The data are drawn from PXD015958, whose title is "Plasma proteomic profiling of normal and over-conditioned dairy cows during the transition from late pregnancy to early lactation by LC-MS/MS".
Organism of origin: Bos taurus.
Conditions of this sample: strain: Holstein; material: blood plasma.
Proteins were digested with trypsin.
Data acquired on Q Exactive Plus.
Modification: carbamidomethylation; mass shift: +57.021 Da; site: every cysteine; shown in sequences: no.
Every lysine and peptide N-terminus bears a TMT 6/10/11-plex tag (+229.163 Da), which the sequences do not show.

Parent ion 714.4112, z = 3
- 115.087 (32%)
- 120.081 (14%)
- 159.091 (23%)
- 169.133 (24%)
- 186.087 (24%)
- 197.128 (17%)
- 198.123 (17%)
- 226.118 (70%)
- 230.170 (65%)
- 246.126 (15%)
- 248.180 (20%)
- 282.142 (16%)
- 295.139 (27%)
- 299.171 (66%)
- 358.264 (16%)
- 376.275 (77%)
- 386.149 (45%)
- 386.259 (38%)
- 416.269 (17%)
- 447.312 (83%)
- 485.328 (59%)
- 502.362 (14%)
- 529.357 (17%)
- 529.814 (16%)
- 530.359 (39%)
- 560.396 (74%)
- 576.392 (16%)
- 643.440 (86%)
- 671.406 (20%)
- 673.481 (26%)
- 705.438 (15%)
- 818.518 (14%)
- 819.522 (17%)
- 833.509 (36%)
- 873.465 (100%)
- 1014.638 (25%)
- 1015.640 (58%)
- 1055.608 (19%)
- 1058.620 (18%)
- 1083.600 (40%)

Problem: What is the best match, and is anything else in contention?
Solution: GVVWSDPLPQCIIAK 0.99

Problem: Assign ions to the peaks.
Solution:
376.275 y1 +K
447.312 y2 +A
560.396 y3 +I
673.481 y4 +I
833.509 y5 +C
1058.620 y7 +PQ
529.814 y7++
386.259 b2 +GV
485.328 b3 +V
671.406 b4 +W
873.465 b6 +SD
1083.600 b8 +PL
358.264 a2
1055.608 a8
198.123 int PQ-CO
226.118 int PQ
386.149 int PQC
159.091 imm. W
230.170 cleaved tag